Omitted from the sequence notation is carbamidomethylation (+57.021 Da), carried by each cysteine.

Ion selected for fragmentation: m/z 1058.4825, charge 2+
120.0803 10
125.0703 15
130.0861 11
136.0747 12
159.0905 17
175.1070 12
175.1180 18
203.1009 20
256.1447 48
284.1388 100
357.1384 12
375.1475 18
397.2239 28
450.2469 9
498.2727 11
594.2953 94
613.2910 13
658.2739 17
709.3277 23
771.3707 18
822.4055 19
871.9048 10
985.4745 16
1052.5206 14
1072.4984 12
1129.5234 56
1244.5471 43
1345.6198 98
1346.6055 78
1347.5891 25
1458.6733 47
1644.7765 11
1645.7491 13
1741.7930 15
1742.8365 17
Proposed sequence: TTGDPWLTDGSYLDGSGFAR
Confidence in the match: 0.99
Modifications: none
Elemental formula: C93H134N24O33
Precursor mass error: -1.9 ppm
Intensity explained: 80%
Bonds covered: 14 of 19
Taxon: Rattus norvegicus
Precursor neutral mass: 2114.950 Da
Order taken from the database: G3-D4, G15-S16, G17-A19
Annotation:
120.0803 10 immonium F
125.0703 15 ?
130.0861 11 ?
136.0747 12 immonium Y
159.0905 17 immonium W
175.1070 12 a2
175.1180 18 y1
203.1009 20 b2
256.1447 48 internal-PW-CO
284.1388 100 internal-PW
357.1384 12 b4-H2O
375.1475 18 b4
397.2239 28 internal-PWL
450.2469 9 y4
498.2727 11 ?
594.2953 94 y6
613.2910 13 internal-PWLTD
658.2739 17 b6
709.3277 23 y7
771.3707 18 b7
822.4055 19 y8
871.9048 10 ?
985.4745 16 y9
1052.5206 14 ?
1072.4984 12 y10
1129.5234 56 y11
1244.5471 43 y12
1345.6198 98 y13
1346.6055 78 ?
1347.5891 25 ?
1458.6733 47 y14
1644.7765 11 y15
1645.7491 13 ?
1741.7930 15 y16
1742.8365 17 ?

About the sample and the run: The sample originates from Rattus norvegicus. Cell lysates run briefly into SDS-PAGE, in-gel reduction, alkylation and trypsin digestion; nanoLC on 50 cm C18 column with 2 h gradient, Q Exactive label-free DDA. The digesting enzyme was trypsin. The instrument was Q Exactive.